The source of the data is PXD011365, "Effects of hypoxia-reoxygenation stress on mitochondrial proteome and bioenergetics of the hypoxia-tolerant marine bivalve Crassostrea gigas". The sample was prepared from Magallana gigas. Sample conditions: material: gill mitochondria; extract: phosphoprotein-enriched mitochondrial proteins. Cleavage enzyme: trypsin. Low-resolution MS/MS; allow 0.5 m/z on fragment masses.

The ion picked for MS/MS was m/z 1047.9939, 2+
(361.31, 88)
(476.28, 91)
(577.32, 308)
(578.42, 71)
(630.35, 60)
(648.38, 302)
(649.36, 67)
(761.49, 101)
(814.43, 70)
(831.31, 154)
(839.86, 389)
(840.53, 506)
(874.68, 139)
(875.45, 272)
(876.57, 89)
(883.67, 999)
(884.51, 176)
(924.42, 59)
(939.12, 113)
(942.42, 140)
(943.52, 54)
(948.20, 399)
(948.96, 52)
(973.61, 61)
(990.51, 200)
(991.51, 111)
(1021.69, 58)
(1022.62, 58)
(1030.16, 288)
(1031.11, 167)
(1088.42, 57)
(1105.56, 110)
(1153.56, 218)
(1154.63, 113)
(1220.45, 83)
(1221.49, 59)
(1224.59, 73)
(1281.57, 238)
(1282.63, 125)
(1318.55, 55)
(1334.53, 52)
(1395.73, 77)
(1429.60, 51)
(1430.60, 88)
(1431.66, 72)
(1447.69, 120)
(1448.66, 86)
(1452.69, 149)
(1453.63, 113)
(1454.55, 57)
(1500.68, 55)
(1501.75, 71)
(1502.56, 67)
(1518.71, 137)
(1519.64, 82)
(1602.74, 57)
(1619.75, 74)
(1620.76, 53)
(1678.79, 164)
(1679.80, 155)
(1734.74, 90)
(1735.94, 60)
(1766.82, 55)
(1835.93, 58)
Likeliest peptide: TVESPEGNGAYDNLATDTKL
Estimated confidence: very high
Modified residues: none; Share of listed intensity explained: 79%; Bonds covered: 16 of 19; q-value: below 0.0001; Order not fixed by the main ion series: T1-V2, P5-E6, K19-L20
Interpreted peaks:
(361.31, 88) y3
(476.28, 91) y4
(577.32, 308) y5
(578.42, 71) y5 isotope
(630.35, 60) y6-H2O
(648.38, 302) y6
(649.36, 67) y6 isotope
(761.49, 101) y7
(814.43, 70) b8
(831.31, 154) none
(839.86, 389) y16 2+
(840.53, 506) none
(874.68, 139) none
(875.45, 272) y8
(876.57, 89) y8 isotope
(883.67, 999) y17 2+
(884.51, 176) none
(924.42, 59) b10-H2O
(939.12, 113) y18-H2O 2+
(942.42, 140) b10
(943.52, 54) b10 isotope
(948.20, 399) y18 2+
(948.96, 52) none
(973.61, 61) none
(990.51, 200) y9
(991.51, 111) y9 isotope
(1021.69, 58) none
(1022.62, 58) none
(1030.16, 288) none
(1031.11, 167) none
(1088.42, 57) b11-NH3
(1105.56, 110) b11
(1153.56, 218) y10
(1154.63, 113) y10 isotope
(1220.45, 83) b12
(1221.49, 59) b12 isotope
(1224.59, 73) y11
(1281.57, 238) y12
(1282.63, 125) y12 isotope
(1318.55, 55) none
(1334.53, 52) b13
(1395.73, 77) y13
(1429.60, 51) b14-H2O
(1430.60, 88) b14-NH3
(1431.66, 72) b14-NH3 isotope
(1447.69, 120) b14
(1448.66, 86) b14 isotope
(1452.69, 149) y14
(1453.63, 113) y14 isotope
(1454.55, 57) none
(1500.68, 55) b15-H2O
(1501.75, 71) b15-NH3
(1502.56, 67) b15-NH3 isotope
(1518.71, 137) b15
(1519.64, 82) b15 isotope
(1602.74, 57) b16-NH3
(1619.75, 74) b16
(1620.76, 53) b16 isotope
(1678.79, 164) y16
(1679.80, 155) y16 isotope
(1734.74, 90) b17
(1735.94, 60) b17 isotope
(1766.82, 55) none
(1835.93, 58) b18